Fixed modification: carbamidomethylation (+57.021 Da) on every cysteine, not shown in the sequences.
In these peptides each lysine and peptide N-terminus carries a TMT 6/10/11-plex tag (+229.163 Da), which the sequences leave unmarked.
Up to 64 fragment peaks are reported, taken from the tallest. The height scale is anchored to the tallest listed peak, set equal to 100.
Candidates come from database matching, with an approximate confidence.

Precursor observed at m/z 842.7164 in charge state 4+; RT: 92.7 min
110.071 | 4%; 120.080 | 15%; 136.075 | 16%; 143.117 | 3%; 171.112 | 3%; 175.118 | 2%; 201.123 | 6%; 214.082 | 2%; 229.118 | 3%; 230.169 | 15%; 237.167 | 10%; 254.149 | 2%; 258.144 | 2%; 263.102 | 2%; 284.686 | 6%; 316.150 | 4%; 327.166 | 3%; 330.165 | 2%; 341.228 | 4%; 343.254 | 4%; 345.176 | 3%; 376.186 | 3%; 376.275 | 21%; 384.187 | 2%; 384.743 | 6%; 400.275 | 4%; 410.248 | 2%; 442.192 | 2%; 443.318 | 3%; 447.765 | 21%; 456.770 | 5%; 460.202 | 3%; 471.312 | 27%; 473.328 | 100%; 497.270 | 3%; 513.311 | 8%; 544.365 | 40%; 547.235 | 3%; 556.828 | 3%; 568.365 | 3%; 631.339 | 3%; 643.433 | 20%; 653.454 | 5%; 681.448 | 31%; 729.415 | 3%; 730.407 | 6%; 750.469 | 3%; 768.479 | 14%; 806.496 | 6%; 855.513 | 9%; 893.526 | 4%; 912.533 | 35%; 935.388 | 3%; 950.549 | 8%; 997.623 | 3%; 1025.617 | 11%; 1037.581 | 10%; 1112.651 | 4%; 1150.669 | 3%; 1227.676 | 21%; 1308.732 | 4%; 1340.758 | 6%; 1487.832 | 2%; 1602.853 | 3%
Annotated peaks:
376.275 → y1
473.328 → y2
237.167 → y2^2
544.365 → y3
643.433 → y4
806.496 → y5
893.526 → y6
950.549 → y7
1037.581 → y8
1150.669 → y9
1308.732 → y11
343.254 → b1
400.275 → b2
471.312 → b3
568.365 → b4
681.448 → b5
768.479 → b6
855.513 → b7
912.533 → b8
1025.617 → b9
1112.651 → b10
1227.676 → b11
1340.758 → b12
1487.832 → b13
1602.853 → b14
750.469 → b6-H2O
443.318 → a3
653.454 → a5
997.623 → a9
143.117 → int GL-CO
171.112 → int GL
201.123 → int IS
229.118 → int DL
258.144 → int SGL
263.102 → int FD
316.150 → int LSD
330.165 → int DLT
345.176 → int ISSG
376.186 → int DLF
120.080 → imm. F
136.075 → imm. Y
230.169 → tag ion
Leading candidate: LGAPISSGLSDLFDLTSGVGTLSGSYVAPK
Assignment confidence: 99%
Mass error: +1.1 ppm
Explained intensity: 84%
Bonds covered: 24 of 29
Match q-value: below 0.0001
From protein: AP-1 complex subunit beta-1 (Ap1b1, O35643)
Position in protein: 688-717
Species: Mus musculus

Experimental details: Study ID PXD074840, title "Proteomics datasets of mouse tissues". The sample was prepared from Mus musculus. Experimental condition: strain: C57BL/6N; sex: male and female mixed in TMT set. The enzyme used for digestion was trypsin. Peptides were fragmented with HCD and the spectra were recorded on Orbitrap Exploris 240.